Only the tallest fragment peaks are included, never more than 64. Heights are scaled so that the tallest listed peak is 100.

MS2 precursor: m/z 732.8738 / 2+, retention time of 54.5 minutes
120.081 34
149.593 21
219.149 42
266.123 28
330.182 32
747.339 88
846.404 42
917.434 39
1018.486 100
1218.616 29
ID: FVTVTAVTGNENGR (90%)
Chemical formula: C62H101N19O22; Theoretical neutral mass: 1463.7369 Da; Error: -2.6 ppm; Explained intensity: 89%; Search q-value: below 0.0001; Observed mass: 1463.733 Da; Order not shown by the fragments: F1-V2, T3-V4, T8-R14
What each peak is:
m/z 747.339: y7
m/z 846.404: y8
m/z 917.434: y9
m/z 1018.486: y10
m/z 1218.616: y12
m/z 330.182: b3-H2O
m/z 219.149: a2
m/z 120.081: Imm-F

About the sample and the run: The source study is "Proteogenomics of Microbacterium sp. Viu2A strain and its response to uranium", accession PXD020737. The sample is from Microbacterium sp. Sample details: strain: Viu2A. Proteolysis was carried out with trypsin. Acquired on Q Exactive HF.